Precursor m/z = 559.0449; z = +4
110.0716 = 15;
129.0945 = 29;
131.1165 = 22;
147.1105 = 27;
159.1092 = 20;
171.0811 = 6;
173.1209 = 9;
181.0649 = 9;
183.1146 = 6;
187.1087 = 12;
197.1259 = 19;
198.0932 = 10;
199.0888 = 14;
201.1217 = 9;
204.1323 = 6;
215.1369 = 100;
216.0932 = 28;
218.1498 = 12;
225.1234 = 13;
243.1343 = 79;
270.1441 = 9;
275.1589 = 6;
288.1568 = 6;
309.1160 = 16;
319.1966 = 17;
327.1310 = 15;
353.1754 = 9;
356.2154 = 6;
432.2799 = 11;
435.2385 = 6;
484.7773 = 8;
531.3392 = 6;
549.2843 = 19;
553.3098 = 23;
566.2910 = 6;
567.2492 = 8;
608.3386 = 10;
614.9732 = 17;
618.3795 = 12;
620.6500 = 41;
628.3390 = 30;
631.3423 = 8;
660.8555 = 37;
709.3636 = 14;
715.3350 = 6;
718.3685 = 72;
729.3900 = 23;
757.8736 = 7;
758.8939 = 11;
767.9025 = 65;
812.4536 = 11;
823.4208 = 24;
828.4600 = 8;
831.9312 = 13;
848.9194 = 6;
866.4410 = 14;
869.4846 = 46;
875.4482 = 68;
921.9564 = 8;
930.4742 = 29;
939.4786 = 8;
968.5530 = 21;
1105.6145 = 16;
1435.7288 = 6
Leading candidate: LEIQSQVDSQHVGH(+57.02)SVLTAK, 75%
Precursor neutral mass: 2232.150 Da
Annotation:
110.0716 = 15 Imm-H;
129.0945 = 29 ?;
131.1165 = 22 ?;
147.1105 = 27 y1;
159.1092 = 20 ?;
171.0811 = 6 ?;
173.1209 = 9 ?;
181.0649 = 9 ?;
183.1146 = 6 ?;
187.1087 = 12 SV internal;
197.1259 = 19 ?;
198.0932 = 10 ?;
199.0888 = 14 ?;
201.1217 = 9 y2-NH3;
204.1323 = 6 ?;
215.1369 = 100 a2;
216.0932 = 28 ?;
218.1498 = 12 y2;
225.1234 = 13 b2-H2O;
243.1343 = 79 b2;
270.1441 = 9 ?;
275.1589 = 6 ?;
288.1568 = 6 ?;
309.1160 = 16 ?;
319.1966 = 17 y3;
327.1310 = 15 ?;
353.1754 = 9 ?;
356.2154 = 6 b3;
432.2799 = 11 y4;
435.2385 = 6 ?;
484.7773 = 8 y9++;
531.3392 = 6 ?;
549.2843 = 19 ?;
553.3098 = 23 y10++;
566.2910 = 6 ?;
567.2492 = 8 ?;
608.3386 = 10 y11-H2O++;
614.9732 = 17 ?;
618.3795 = 12 y6;
620.6500 = 41 ?;
628.3390 = 30 ?;
631.3423 = 8 ?;
660.8555 = 37 y12++;
709.3636 = 14 y13-H2O++;
715.3350 = 6 ?;
718.3685 = 72 y13++;
729.3900 = 23 ?;
757.8736 = 7 ?;
758.8939 = 11 y14-H2O++;
767.9025 = 65 y14++;
812.4536 = 11 ?;
823.4208 = 24 y15-NH3++;
828.4600 = 8 ?;
831.9312 = 13 y15++;
848.9194 = 6 ?;
866.4410 = 14 y16-H2O++;
869.4846 = 46 y8;
875.4482 = 68 y16++;
921.9564 = 8 ?;
930.4742 = 29 y17-H2O++;
939.4786 = 8 y17++;
968.5530 = 21 y9;
1105.6145 = 16 y10;
1435.7288 = 6 y13

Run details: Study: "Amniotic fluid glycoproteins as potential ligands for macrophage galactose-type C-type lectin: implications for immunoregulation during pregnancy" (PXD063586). Species of origin: Homo sapiens. The study tests whether human amniotic fluid glycoproteins bind the macrophage galactose-type C-type lectin (MGL, CLEC10A), a possible immunoregulatory route during pregnancy. Amniotic fluid proteins were isolated by MGL pull-down and by the GalNAc-binding lectins WFL and VVL, and identified by LC-MS/MS. MGL-isolated proteins were also separated by gel into fractions. Experimental condition: material: amniotic fluid. The peptides come from proteins digested with trypsin. Mass spectrometer used: Orbitrap Exploris 480.